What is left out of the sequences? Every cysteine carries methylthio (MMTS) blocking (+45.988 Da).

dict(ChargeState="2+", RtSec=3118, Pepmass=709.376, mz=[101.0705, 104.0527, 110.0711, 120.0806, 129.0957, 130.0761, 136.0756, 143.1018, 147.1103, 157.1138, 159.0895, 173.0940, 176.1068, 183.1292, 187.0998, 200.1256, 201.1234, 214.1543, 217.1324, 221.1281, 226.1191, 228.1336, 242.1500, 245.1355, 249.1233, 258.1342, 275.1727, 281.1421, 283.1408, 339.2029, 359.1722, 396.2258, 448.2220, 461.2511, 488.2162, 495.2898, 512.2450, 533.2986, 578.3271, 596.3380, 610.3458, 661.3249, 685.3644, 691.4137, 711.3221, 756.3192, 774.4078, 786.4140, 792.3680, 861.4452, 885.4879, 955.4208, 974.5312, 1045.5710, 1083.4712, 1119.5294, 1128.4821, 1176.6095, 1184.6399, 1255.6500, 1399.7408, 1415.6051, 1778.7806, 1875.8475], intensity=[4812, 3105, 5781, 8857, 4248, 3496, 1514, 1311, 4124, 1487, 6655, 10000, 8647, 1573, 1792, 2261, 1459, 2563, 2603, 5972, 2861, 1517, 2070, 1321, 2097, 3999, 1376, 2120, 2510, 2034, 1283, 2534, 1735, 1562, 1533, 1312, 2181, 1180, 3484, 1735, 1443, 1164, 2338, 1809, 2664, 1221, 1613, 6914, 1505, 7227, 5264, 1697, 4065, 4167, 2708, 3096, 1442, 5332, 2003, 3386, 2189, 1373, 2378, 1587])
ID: QLMALSSELAQAR
Estimated confidence: good
Mods: none | Formula: C59H104N18O20S | Theoretical neutral mass: 1416.7395 Da
Assignments:
774.4078	y7
861.4452	y8
974.5312	y9
1045.5710	y10
1176.6095	y11
242.1500	b2
101.0705	a1
214.1543	a2
104.0527	immonium M

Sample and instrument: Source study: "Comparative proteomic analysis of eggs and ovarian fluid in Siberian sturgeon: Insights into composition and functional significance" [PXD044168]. Derived from Acipenser baerii. Proteins were proteolysed with trypsin. Acquired on Orbitrap Exploris 480.